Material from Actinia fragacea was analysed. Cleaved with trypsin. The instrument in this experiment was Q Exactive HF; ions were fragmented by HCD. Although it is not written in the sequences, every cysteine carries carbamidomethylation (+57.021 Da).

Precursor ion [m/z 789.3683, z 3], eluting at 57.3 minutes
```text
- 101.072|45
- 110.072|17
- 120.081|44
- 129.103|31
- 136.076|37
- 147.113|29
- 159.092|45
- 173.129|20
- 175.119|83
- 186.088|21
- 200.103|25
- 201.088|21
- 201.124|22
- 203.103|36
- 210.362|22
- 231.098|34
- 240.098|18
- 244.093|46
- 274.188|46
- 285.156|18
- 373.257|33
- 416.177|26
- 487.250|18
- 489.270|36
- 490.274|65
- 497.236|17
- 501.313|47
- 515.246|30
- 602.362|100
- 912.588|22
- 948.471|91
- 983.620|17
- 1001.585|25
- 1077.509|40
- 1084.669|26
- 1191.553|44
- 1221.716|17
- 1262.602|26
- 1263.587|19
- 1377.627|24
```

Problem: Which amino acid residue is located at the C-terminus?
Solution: It is arginine (R).

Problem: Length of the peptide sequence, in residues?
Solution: Residues: 20.

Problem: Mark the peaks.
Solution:
ion	m/z
y1	175.119
y2	274.188
y3	373.257
y4	501.313
y5	602.362
y7	948.471
y8	1077.509
y9	1191.553
y10	1262.602
y11	1377.627
b2	231.098
b4	416.177
b5	515.246
b5-H2O	497.236
a2	203.103
a5	487.250
int(QG)	186.088
int(AQ)	200.103
int(QD)	244.093
int(QGV)	285.156
imm. Q	101.072
imm. F	120.081
imm. W	159.092

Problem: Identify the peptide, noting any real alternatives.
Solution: TEQGVFAQQDANECWTQVVR
How sure: 0.99

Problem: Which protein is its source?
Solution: Ubiquitin carboxyl-terminal hydrolase (LOC116289644, A0A6P8HA51, Actinia tenebrosa), residues 190 to 209.